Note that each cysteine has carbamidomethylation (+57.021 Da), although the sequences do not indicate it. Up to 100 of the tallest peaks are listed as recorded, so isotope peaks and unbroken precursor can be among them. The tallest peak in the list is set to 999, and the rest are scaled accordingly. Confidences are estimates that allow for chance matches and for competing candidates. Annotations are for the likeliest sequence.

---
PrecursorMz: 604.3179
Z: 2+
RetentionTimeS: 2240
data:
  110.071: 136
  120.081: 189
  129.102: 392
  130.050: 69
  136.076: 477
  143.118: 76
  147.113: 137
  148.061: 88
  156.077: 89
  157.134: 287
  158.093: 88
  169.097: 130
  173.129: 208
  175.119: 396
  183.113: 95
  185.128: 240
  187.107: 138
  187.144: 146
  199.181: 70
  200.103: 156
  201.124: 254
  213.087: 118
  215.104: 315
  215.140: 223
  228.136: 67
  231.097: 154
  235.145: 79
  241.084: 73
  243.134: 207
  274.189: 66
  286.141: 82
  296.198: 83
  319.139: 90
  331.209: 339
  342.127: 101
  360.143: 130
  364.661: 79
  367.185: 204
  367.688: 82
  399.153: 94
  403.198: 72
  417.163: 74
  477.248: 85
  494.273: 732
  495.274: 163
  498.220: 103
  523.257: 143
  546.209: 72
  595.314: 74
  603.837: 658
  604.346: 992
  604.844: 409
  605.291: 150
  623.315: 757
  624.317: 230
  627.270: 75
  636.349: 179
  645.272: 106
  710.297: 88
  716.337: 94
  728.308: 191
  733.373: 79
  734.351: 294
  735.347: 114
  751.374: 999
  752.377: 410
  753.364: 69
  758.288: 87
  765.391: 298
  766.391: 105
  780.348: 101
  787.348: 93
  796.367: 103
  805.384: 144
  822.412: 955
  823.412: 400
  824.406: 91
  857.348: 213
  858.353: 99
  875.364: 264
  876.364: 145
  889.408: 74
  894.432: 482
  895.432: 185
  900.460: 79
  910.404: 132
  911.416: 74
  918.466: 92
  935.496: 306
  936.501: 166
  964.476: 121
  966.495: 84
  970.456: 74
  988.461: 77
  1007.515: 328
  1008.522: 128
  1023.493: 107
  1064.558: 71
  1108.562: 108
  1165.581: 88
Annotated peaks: 175.12 y1 +R, 523.26 y4 +YNA, 636.35 y5 +L, 765.39 y6 +E, 894.43 y7 +E, 1007.52 y8 +I, 1108.56 y9 +T, 201.12 b2 +VT, 158.09 y1-17, 183.11 b2-18, 296.20 b3-18, 173.13 a2, 595.31 p-18^2+, 136.08 imm Y, 766.39 y6 isotope, 895.43 y7 isotope, 1008.52 y8 isotope
Top candidate: VTIEELYNAR (prob. 0.99)
Modifications: none; Chemical formula: C53H86N14O18; Monoisotopic mass: 1206.6245 Da; Bond coverage: 7 of 9; Order not fixed by the main ion series: Y7-A9
Probably mixed in: VDATEETELAQEYGVR/3 at m/z 603.95, with 215.10 b2, 274.19 y2, 286.14 b3, 331.21 y3, 494.27 y4, 623.32 y5, 645.27 b6, 751.37 y6, 822.41 y7, 875.36 b8, 935.50 y8, 1165.58 y10

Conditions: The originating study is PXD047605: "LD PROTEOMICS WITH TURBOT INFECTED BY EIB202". Biological source: Scophthalmus maximus. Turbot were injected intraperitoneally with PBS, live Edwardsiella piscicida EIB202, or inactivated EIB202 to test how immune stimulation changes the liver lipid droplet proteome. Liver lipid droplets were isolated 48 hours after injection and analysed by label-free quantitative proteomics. Sample conditions: material: liver lipid droplets; time: 48 hours post-injection; treatment: PBS injection (control). Proteolysis: trypsin. Setup: Q Exactive HF, HCD.